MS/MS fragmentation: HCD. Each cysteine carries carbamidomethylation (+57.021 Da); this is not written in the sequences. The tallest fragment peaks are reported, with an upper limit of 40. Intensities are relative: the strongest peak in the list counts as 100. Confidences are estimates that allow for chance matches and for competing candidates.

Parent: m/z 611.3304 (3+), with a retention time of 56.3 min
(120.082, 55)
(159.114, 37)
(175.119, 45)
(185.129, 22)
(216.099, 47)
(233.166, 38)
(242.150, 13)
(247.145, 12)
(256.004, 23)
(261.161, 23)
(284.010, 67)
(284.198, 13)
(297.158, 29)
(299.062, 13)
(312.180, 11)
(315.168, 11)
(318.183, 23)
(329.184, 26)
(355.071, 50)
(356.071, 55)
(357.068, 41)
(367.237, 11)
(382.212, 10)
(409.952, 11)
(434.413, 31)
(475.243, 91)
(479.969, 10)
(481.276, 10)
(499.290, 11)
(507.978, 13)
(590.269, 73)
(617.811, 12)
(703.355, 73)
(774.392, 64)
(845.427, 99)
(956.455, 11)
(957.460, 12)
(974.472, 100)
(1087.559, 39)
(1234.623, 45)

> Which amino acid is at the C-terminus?
Arginine [R].

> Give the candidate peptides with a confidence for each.
VSQLAVFIEAALDYHR
Certainty: 0.99

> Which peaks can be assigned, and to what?
974.472 (y8) | 845.427 (y7) | 475.243 (y3) | 703.355 (y5) | 590.269 (y4) | 774.392 (y6) | 120.082 (Imm-F) | 216.099 (SQ internal) | 1234.623 (y10) | 175.119 (y1) | 1087.559 (y9) | 233.166 (FI-CO internal) | 159.114 (a2) | 297.158 (b3-H2O) | 329.184 (SQL internal) | 261.161 (FI internal) | 318.183 (AVF internal) | 185.129 (LA internal) | 242.150 (QL internal) | 284.198 (LAV internal) | 957.460 (y8-H2O M+1) | 247.145 (VF internal) | 617.811 (y10(2+)) | 315.168 (b3) | 499.290 (b5) | 312.180 (y2) | 956.455 (y8-H2O) | 481.276 (b5-H2O)